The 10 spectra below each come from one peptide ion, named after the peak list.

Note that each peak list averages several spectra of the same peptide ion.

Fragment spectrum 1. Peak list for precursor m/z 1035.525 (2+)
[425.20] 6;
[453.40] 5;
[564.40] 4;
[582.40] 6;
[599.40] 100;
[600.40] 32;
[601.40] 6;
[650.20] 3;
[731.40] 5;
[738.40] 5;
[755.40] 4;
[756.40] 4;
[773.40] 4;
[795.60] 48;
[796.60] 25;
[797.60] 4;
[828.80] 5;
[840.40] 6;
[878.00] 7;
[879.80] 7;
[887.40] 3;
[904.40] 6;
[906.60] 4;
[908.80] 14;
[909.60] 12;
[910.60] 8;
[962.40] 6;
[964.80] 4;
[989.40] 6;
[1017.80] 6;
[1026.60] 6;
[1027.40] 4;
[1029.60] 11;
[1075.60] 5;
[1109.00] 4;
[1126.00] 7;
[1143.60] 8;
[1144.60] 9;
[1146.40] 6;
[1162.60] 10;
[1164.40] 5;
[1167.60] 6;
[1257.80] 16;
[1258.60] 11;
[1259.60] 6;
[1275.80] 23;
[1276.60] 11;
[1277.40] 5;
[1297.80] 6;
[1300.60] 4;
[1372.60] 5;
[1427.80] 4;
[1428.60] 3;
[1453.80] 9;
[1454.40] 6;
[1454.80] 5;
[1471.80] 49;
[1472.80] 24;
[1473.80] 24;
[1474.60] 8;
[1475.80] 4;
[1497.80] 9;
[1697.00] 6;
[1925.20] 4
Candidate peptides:
1) SLDSGIAEMEELPVPQNIK (99%)
Modified residues: none; Molecular formula: C89H148N22O32S; Calculated mass: 2069.0351 Da; Cleavages seen: 9 of 18; Order not fixed by the main ion series: S1-D3, S4-I6, A7-E8, P15-Q16, N17-K19
Fragment ions:
- y5-17, 582.40
- y5, 599.40
- y5 M+1, 600.40
- b8-18, 755.40
- b8, 773.40
- y7, 795.60
- y7 M+1, 796.60
- y16^2, 878.00
- b9, 904.40
- y8, 908.80
- precursor-18^2, 1026.60
- b11-18, 1144.60
- b11, 1162.60
- b12-18, 1257.80
- b12, 1275.80
- y11, 1297.80
- b13, 1372.60
- b14-18, 1453.80
- b14, 1471.80
- b14 M+1, 1472.80
- y13, 1497.80
- b16, 1697.00

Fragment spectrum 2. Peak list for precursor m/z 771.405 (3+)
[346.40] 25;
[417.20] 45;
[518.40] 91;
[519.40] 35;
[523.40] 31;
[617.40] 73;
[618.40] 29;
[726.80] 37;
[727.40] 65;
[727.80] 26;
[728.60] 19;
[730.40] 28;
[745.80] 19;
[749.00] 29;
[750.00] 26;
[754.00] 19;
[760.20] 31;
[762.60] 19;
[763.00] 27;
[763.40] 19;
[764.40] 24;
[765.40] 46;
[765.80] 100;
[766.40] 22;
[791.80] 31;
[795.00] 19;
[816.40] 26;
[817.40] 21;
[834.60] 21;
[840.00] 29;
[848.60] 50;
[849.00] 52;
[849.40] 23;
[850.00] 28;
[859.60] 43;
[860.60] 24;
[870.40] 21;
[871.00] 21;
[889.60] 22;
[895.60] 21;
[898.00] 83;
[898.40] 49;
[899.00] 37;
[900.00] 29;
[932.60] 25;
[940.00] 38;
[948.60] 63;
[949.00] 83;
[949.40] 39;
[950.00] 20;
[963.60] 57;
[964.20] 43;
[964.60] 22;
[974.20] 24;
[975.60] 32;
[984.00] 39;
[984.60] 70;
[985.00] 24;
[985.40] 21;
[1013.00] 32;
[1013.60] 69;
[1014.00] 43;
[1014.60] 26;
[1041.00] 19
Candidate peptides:
1) WTVGESRPPSGSLVELVTANGR (98%)
Modified residues: none; Molecular formula: C100H162N30O33; Calculated mass: 2311.1921 Da; Cleavages seen: 10 of 21; Order not fixed by the main ion series: W1-T2, G4-R7, P8-V14, G21-R22
Fragment ions:
- y3, 346.40
- y4, 417.20
- y5, 518.40
- y5 M+1, 519.40
- y6, 617.40
- y6 M+1, 618.40
- b14^2, 727.40
- y7, 730.40
- y15^2, 749.00
- precursor-18^3, 765.80
- b15^2, 791.80
- b7, 816.40
- b16^2, 848.60
- y8, 859.60
- y8 M+1, 860.60
- b8-18, 895.60
- b17^2, 898.00
- b18^2, 948.60
- y19^2, 963.60
- b19^2, 984.00
- y20^2, 1013.00
- b20^2, 1041.00

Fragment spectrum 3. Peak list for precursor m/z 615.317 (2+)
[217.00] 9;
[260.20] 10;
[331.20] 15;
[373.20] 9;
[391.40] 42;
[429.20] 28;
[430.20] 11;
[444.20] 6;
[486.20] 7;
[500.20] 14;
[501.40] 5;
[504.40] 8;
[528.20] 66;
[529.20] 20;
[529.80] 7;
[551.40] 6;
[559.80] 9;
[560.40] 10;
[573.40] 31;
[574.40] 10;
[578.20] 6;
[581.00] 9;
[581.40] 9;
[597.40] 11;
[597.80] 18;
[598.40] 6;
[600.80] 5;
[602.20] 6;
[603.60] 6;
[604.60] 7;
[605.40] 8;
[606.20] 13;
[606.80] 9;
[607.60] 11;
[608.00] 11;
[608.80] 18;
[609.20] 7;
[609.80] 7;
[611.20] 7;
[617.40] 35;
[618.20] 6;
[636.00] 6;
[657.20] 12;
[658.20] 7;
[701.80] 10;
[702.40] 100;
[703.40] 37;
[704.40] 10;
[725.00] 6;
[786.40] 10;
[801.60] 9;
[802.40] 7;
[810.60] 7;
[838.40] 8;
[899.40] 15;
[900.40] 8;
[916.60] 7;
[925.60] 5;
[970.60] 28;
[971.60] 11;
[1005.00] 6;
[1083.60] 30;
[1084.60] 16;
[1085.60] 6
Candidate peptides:
1) Q(pyro)TTDVEELAIK (99%)
Modified residues: cyclisation to pyroglutamate on Q1; Molecular formula: C53H88N12O21; Calculated mass: 1228.6187 Da; Cleavages seen: 9 of 10; Order not fixed by the main ion series: none
Fragment ions:
- y2, 260.20
- y3, 331.20
- b4, 429.20
- b4 M+1, 430.20
- y4, 444.20
- a5 or y9-18^2, 500.20
- b5, 528.20
- b5 M+1, 529.20
- y10^2, 559.80
- y5, 573.40
- y5 M+1, 574.40
- precursor-18^2, 606.20
- b6, 657.20
- b6 M+1, 658.20
- y6, 702.40
- y6 M+1, 703.40
- b7, 786.40
- y7, 801.60
- b8, 899.40
- b8 M+1, 900.40
- y8, 916.60
- b10, 1083.60
- b10 M+1, 1084.60

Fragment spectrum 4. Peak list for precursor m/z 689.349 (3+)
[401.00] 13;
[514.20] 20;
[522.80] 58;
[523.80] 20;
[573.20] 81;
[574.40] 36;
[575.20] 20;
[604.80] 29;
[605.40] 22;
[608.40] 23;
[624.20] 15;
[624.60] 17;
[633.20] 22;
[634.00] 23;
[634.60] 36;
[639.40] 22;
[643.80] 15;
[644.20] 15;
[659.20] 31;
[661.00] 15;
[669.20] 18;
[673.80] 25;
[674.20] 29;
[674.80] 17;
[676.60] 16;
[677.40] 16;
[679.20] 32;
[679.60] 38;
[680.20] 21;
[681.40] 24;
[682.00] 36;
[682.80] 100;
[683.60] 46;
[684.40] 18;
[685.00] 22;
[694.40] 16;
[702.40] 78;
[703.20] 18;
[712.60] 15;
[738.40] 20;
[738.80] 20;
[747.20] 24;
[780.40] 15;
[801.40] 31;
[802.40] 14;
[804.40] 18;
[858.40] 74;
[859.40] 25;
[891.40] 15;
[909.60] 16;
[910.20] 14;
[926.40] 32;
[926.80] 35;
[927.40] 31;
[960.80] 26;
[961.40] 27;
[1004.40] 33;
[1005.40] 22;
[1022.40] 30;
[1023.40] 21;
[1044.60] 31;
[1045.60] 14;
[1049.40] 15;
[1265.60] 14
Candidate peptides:
1) TITEYATEIWGVEPTDLK (99%)
Modified residues: none; Molecular formula: C94H144N20O32; Calculated mass: 2065.0256 Da; Cleavages seen: 10 of 17; Order not fixed by the main ion series: T1-I2, T3-Y5, E8-I9, P14-L17
Fragment ions:
- y9^2, 522.80
- y5, 573.20
- b10^2, 604.80
- b5, 608.40
- b11^2, 633.20
- y11^2, 644.20
- b12-18^2, 673.80
- b6, 679.20
- b12^2, 682.80
- y12^2, 694.40
- y6, 702.40
- b13-18^2, 738.40
- b13^2, 747.20
- b7, 780.40
- y7, 801.40
- y7 M+1, 802.40
- y8, 858.40
- y8 M+1, 859.40
- b8-18, 891.40
- y16^2, 926.80
- b17^2, 960.80
- b9, 1022.40
- b9 M+1, 1023.40
- y9, 1044.60
- y9 M+1, 1045.60
- b11, 1265.60

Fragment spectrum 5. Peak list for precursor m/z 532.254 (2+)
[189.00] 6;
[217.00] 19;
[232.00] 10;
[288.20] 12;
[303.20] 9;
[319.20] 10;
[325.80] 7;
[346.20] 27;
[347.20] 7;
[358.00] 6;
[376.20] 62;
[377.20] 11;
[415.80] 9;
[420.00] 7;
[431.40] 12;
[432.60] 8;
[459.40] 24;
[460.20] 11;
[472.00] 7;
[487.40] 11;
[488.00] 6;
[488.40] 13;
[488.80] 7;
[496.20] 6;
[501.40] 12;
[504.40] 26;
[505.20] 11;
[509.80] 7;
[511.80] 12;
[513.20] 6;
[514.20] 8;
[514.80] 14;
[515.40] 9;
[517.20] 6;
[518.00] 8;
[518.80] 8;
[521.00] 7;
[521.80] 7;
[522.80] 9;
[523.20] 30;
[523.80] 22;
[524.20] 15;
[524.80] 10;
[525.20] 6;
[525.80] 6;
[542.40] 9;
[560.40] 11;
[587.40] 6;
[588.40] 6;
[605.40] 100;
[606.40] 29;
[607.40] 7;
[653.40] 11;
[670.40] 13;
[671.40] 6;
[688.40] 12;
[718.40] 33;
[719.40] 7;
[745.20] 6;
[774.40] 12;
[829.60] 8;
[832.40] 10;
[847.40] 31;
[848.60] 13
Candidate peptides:
1) SEEITQGSGR (99%)
Modified residues: none; Molecular formula: C41H70N14O19; Calculated mass: 1062.4942 Da; Cleavages seen: 8 of 9; Order not fixed by the main ion series: G9-R10
Fragment ions:
- b2, 217.00
- y2, 232.00
- y6^2, 303.20
- y3, 319.20
- b3, 346.20
- y4, 376.20
- y4 M+1, 377.20
- a4, 431.40
- b4, 459.40
- y9^2, 488.80
- y5, 504.40
- y5 M+1, 505.20
- precursor-18^2, 523.20
- b5-18, 542.40
- b5, 560.40
- y6-18, 587.40
- y6-17, 588.40
- y6, 605.40
- y6 M+1, 606.40
- b6-18, 670.40
- b6, 688.40
- y7, 718.40
- y7 M+1, 719.40
- b8, 832.40
- y8, 847.40
- y8 M+1, 848.60

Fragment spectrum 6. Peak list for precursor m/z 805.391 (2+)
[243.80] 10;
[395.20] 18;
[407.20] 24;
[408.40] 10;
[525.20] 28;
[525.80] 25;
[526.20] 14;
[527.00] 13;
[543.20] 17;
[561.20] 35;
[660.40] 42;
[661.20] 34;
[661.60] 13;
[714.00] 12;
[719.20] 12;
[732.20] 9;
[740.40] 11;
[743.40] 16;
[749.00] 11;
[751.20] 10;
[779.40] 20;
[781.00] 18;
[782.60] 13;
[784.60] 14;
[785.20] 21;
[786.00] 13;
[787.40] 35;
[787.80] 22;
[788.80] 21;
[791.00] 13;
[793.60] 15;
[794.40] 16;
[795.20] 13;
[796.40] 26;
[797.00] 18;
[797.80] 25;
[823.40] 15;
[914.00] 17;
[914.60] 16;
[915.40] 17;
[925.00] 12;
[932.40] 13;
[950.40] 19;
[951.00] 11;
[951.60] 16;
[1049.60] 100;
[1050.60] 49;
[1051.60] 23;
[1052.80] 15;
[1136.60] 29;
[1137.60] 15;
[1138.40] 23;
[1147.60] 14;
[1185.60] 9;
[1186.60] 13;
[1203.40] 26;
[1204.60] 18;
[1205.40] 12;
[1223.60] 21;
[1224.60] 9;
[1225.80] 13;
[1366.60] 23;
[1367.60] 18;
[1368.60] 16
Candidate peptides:
1) SGELSSPEYPGVYPK (99%)
Modified residues: none; Molecular formula: C73H108N16O25; Calculated mass: 1608.7672 Da; Cleavages seen: 7 of 14; Order not fixed by the main ion series: S1-L4, P7-E8, P10-V12, P14-K15
Fragment ions:
- y3, 407.20
- b6-18, 543.20
- b6, 561.20
- y6, 660.40
- b8, 787.40
- precursor-18^2, 796.40
- y7, 823.40
- b9-18, 932.40
- b9, 950.40
- y9, 1049.60
- y9 M+1, 1050.60
- y10, 1136.60
- y10 M+1, 1137.60
- b12-18, 1185.60
- y11, 1223.60
- y11 M+1, 1224.60
- b13, 1366.60
- b13 M+1, 1367.60

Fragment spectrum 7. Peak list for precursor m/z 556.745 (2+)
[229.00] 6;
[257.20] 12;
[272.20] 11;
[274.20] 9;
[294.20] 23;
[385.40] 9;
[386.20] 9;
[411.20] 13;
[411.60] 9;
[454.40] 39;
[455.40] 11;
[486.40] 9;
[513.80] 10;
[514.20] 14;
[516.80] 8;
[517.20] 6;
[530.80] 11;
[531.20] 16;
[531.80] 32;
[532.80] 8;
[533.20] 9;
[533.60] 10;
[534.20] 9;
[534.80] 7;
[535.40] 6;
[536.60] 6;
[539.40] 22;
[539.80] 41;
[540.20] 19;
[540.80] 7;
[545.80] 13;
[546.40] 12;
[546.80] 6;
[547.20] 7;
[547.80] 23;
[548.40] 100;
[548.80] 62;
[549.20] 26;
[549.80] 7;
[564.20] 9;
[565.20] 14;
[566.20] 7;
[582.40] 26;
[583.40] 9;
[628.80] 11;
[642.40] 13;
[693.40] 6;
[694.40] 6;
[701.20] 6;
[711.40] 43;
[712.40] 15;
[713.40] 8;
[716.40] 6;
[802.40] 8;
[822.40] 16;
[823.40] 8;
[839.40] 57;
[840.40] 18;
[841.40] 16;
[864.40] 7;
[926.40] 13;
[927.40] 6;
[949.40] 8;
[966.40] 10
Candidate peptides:
1) WSQEQC(cam)FK (99%)
Modified residues: carbamidomethylation on C6; Molecular formula: C49H69N13O15S; Calculated mass: 1111.4757 Da; Cleavages seen: 7 of 7; Order not fixed by the main ion series: none
Fragment ions:
- b2, 274.20
- y2, 294.20
- y3, 454.40
- y3 M+1, 455.40
- b4-17, 514.20
- b4, 531.20
- precursor-18^2, 547.80
- y4, 582.40
- y4 M+1, 583.40
- y5-18, 693.40
- y5, 711.40
- y5 M+1, 712.40
- b6-17, 802.40
- y6-17, 822.40
- y6-17 M+1, 823.40
- y6, 839.40
- y6 M+1, 840.40
- y7, 926.40
- y7 M+1, 927.40
- b7-17, 949.40
- b7, 966.40

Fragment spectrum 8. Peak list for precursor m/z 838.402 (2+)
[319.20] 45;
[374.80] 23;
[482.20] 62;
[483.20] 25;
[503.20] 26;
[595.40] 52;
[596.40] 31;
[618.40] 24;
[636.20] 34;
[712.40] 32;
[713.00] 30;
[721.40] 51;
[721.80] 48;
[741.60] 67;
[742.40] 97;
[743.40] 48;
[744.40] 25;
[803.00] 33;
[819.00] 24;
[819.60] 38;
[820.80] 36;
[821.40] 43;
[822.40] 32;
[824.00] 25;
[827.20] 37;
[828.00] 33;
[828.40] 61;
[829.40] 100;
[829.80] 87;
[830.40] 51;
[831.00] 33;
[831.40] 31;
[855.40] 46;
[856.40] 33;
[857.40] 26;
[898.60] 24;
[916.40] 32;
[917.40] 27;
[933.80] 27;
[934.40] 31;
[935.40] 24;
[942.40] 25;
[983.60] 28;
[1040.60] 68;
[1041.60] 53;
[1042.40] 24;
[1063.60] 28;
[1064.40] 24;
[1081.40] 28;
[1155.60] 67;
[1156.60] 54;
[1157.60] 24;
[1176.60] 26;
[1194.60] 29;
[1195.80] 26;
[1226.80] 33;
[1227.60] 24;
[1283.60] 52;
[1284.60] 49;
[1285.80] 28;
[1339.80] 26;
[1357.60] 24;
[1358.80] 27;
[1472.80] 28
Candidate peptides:
1) YASAGADGQIFLYDGK (99%)
Modified residues: none; Molecular formula: C76H110N18O25; Calculated mass: 1674.7890 Da; Cleavages seen: 12 of 15; Order not fixed by the main ion series: Y1-A2, S3-A4, G15-K16
Fragment ions:
- y3, 319.20
- y4, 482.20
- y4 M+1, 483.20
- b6-18, 503.20
- y5, 595.40
- b7-18, 618.40
- b7, 636.20
- y14^2, 721.40
- y6, 742.40
- y6 M+1, 743.40
- b9, 821.40
- precursor-18^2, 829.40
- y7, 855.40
- b10-18, 916.40
- b10, 934.40
- y8, 983.60
- y9, 1040.60
- y9 M+1, 1041.60
- b11-18, 1063.60
- b11, 1081.40
- y10, 1155.60
- y10 M+1, 1156.60
- b12-18, 1176.60
- b12, 1194.60
- y11, 1226.80
- y12, 1283.60
- y12 M+1, 1284.60
- b13-18, 1339.80
- b13, 1357.60
- b14, 1472.80

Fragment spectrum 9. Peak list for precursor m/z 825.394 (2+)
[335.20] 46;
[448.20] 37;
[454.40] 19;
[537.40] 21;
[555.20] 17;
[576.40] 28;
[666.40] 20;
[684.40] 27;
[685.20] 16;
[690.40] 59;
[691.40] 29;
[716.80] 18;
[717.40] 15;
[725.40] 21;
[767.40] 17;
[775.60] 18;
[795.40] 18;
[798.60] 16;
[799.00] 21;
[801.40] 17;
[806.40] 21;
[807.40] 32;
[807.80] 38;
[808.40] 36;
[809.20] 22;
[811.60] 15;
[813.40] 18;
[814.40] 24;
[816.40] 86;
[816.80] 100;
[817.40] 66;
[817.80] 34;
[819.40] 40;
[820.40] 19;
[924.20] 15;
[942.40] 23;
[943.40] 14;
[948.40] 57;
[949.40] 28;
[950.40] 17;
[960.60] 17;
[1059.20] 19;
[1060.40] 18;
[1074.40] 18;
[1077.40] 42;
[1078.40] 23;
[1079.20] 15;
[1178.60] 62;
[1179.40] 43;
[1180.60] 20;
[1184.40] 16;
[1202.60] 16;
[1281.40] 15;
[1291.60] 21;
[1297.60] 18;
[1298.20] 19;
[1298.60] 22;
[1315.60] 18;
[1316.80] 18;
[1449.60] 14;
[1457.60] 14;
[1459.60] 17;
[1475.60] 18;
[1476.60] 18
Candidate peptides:
1) VTGTLTEEENQLC(cam)R (99%)
Modified residues: carbamidomethylation on C13; Molecular formula: C66H112N20O27S; Calculated mass: 1648.7726 Da; Cleavages seen: 11 of 13; Order not fixed by the main ion series: V1-T2, G3-T4
Fragment ions:
- y2, 335.20
- y3, 448.20
- b5-18, 454.40
- b6-18, 555.20
- y4, 576.40
- b7-18, 684.40
- y5, 690.40
- y5 M+1, 691.40
- y12^2, 725.40
- y6-18, 801.40
- b8-18, 813.40
- precursor-18^2, 816.80
- y6, 819.40
- y6 M+1, 820.40
- b9-18, 942.40
- b9-18 M+1, 943.40
- y7, 948.40
- y7 M+1, 949.40
- b9, 960.60
- b10, 1074.40
- y8, 1077.40
- y8 M+1, 1078.40
- y9, 1178.60
- y9 M+1, 1179.40
- b11, 1202.60
- y10, 1291.60
- b12-18, 1297.60
- b12-17, 1298.60
- b12, 1315.60
- y12, 1449.60
- b13-18, 1457.60
- b13, 1475.60
- b13 M+1, 1476.60

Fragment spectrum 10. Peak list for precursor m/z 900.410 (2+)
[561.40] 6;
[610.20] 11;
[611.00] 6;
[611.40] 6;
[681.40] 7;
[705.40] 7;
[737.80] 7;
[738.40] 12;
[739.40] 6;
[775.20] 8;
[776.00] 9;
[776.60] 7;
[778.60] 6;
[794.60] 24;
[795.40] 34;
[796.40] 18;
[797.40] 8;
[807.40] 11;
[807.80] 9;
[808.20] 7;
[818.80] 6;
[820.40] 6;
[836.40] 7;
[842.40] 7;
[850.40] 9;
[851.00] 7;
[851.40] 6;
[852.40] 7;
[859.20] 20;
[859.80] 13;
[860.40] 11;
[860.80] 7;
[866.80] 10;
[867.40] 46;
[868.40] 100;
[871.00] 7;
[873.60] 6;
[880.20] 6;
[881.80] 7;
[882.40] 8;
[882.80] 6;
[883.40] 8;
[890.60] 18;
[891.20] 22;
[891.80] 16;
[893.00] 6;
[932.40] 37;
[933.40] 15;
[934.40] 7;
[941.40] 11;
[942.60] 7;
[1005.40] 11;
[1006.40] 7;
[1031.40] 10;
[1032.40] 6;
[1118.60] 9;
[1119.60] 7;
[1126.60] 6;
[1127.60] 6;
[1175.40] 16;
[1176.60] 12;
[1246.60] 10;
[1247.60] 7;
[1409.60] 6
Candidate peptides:
1) VSGM(ox)YAGSVHGGAGGYGTR (99%)
Modified residues: oxidation on M4; Molecular formula: C75H114N24O26S; Calculated mass: 1798.8057 Da; Cleavages seen: 12 of 18; Order not fixed by the main ion series: G3-M4, G14-R19
Fragment ions:
- y6, 610.20
- y7, 681.40
- y15^2, 705.40
- y8, 738.40
- y8 M+1, 739.40
- y9, 795.40
- y9 M+1, 796.40
- y17^2, 807.40
- b9-18, 850.40
- y18^2, 851.00
- b9, 868.40
- precursor-18^2, 891.20
- y10, 932.40
- y10 M+1, 933.40
- b10, 1005.40
- b10 M+1, 1006.40
- y11, 1031.40
- y11 M+1, 1032.40
- y12, 1118.60
- y13, 1175.40
- y13 M+1, 1176.60
- y14, 1246.60
- y15, 1409.60

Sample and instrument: The sample was obtained from Danio rerio. Peptide fragmentation: CID. MS2 resolution: low (0.5 m/z tolerance).